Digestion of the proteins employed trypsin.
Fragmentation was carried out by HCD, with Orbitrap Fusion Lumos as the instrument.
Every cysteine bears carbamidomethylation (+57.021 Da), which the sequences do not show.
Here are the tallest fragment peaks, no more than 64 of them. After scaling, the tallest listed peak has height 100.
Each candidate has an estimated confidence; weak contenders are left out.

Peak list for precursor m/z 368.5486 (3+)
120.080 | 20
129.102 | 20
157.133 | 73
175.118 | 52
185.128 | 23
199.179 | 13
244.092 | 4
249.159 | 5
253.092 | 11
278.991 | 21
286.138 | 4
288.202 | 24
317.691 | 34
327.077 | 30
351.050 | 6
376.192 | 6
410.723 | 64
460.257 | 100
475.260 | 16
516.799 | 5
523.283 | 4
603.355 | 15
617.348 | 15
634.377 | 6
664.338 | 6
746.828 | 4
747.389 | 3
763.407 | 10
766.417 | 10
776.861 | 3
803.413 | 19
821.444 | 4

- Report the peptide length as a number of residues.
  Residue count: 10.

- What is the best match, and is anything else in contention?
  ALVGEGVFRR
Assignment confidence: 99%

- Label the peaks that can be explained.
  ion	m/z
imm(F)	120.080
a2	157.133
y1	175.118
b2	185.128
int GEG	244.092
int VGE	286.138
y5^2+	317.691
y7^2+	410.723
y8^2+	460.257
y9^2+	516.799
y5-NH3	617.348
y5	634.377
y7-NH3	803.413
Looks chimeric with: LLIYKVSNR (3+), giving y3 376.192, y4 475.260, y5 603.355, y6 766.417